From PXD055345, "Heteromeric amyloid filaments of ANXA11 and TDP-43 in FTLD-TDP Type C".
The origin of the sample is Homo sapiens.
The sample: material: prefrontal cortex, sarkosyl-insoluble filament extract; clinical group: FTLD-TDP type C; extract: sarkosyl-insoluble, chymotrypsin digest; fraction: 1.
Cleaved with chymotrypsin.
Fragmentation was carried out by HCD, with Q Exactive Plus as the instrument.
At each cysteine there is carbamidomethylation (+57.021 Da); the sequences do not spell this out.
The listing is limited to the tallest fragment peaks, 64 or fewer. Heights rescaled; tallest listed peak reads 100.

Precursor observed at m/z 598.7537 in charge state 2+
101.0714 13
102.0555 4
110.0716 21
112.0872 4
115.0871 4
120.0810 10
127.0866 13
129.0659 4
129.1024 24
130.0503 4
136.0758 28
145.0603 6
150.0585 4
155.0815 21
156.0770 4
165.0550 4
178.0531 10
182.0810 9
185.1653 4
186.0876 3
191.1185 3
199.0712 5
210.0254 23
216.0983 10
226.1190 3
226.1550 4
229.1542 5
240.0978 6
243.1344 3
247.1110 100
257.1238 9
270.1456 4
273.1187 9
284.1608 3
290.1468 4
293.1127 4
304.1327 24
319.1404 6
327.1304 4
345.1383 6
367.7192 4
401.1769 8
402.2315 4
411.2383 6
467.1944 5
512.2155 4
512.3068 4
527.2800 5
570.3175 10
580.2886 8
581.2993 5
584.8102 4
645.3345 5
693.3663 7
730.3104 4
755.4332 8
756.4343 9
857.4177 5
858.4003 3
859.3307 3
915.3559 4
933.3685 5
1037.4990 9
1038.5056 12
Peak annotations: immonium Q (101.0714), immonium Y (136.0758), b2 (145.0603), y1 (150.0585), y2 (247.1110), b3 (273.1187), y3 (304.1327), b4 (401.1769), y4 (467.1944), b7 (730.3104), b9-NH3 (933.3685)
Proposed peptide: SGQQQSNYGPM
Reliability: 99%
Modified residues: none; Formula: C48H73N15O19S; Monoisotopic mass: 1195.4928 Da; Error: +0.1 ppm; Matched intensity: 36%; Bond coverage: 7 of 10; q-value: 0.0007; Observed mass: 1195.493 Da; Peptide ends: one end was not made by the enzyme; Order taken from the database: S1-G2, Q5-N7